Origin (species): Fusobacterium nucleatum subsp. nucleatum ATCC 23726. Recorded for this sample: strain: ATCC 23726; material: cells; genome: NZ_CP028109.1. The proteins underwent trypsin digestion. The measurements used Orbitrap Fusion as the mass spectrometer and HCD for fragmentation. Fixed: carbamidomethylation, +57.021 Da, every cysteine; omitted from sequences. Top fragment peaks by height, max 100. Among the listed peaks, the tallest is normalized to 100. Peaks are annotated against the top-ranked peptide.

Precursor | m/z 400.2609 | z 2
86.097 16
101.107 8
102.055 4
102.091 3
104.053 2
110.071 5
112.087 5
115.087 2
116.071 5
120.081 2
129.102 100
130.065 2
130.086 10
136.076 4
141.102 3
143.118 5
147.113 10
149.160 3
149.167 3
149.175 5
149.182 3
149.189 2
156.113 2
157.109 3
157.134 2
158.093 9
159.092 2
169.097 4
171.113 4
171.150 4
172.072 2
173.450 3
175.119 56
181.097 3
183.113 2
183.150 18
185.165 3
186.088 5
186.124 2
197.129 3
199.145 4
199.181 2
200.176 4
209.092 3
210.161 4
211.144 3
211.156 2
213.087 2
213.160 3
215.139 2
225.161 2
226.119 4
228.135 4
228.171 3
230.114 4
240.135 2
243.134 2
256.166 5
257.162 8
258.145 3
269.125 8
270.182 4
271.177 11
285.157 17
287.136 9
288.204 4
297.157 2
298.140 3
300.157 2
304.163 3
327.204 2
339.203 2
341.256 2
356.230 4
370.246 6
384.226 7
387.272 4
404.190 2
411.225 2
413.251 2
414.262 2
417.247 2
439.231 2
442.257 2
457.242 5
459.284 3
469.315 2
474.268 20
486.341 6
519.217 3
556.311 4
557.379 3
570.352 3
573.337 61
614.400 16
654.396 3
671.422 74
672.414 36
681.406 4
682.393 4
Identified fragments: 86.097: L/I immonium, 101.107: a1, 112.087: R-NH3 immonium, 157.109: y1-H2O, 158.093: y1-NH3, 169.097: b2-NH3, 175.119: y1, 186.088: int. GGA, 186.124: b2, 226.119: b3-NH3, 228.135: int. GAV, 270.182: int. AVV, 271.177: y2-NH3, 285.157: int. GGAV, 288.204: y2, 297.157: b4-NH3, 327.204: int. GAVV, 370.246: y3-NH3, 387.272: y3, 413.251: b5, 469.315: y4-NH3, 486.341: y4, 557.379: y5, 614.400: y6, 654.396: y7-NH3, 671.422: y7
Top candidate: KGGAVVLR
Confidence: secure
Other candidates: n/a
Mods: none; Monoisotopic mass: 798.5076 Da; Explained intensity: 37%; Source protein: 3-deoxy-7-phosphoheptulonate synthase (aroF, D5RB66); Protein positions: 116-123; Protein's organism: Fusobacterium nucleatum; Stretches of unproven order: none